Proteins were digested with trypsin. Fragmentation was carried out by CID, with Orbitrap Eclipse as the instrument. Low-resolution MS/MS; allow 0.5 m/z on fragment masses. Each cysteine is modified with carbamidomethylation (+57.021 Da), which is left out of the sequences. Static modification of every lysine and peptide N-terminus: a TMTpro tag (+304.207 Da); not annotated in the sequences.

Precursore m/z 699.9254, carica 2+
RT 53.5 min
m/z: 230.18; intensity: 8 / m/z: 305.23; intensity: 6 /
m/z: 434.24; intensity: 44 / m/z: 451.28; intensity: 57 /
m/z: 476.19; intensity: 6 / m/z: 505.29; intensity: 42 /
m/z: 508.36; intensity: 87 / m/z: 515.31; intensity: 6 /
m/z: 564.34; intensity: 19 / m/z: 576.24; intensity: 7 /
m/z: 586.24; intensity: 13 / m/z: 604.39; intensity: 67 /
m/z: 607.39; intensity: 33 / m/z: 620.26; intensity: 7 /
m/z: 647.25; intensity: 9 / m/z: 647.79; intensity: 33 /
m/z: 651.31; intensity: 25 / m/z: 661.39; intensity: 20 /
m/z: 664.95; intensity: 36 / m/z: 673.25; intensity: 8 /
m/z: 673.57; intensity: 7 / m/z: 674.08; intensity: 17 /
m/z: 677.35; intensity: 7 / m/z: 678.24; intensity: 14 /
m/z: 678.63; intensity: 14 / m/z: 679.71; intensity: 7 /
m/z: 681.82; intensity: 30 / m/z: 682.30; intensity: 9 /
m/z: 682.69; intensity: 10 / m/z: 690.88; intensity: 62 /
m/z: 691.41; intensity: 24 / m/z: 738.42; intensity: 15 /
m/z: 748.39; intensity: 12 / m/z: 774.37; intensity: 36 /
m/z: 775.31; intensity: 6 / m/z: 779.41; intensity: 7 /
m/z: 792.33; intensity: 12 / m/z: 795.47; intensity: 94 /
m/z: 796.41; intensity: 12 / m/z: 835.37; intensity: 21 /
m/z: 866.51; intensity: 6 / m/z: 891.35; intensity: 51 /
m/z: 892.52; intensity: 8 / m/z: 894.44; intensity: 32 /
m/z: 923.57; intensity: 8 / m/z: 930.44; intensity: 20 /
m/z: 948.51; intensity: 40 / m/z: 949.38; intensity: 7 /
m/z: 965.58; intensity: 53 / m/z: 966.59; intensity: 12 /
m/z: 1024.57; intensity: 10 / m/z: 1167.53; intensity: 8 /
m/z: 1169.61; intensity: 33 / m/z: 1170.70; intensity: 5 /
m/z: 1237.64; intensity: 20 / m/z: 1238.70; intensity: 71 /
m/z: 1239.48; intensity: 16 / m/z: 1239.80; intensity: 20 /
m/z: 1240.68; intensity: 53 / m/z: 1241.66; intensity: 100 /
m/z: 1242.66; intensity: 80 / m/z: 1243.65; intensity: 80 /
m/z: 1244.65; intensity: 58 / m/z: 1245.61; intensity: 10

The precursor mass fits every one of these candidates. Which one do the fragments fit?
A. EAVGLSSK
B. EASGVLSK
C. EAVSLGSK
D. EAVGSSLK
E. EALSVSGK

Select D (EAVGSSLK). How many b and y ions match? 11 for A, 8 for B, 9 for C, 14 for D and 8 for E.

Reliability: 0.99
Labelled peaks:
  434.24 b1
  451.28 y1
  505.29 b2
  564.34 y2
  576.24 a3
  586.24 b3-H2O
  604.39 b3
  651.31 y3
  661.39 b4
  690.88 parent-H2O^2
  738.42 y4
  748.39 b5
  795.47 y5
  796.41 y5+i
  835.37 b6
  894.44 y6
  930.44 b7-H2O
  948.51 b7
  949.38 b7+i
  965.58 y7
  966.59 y7+i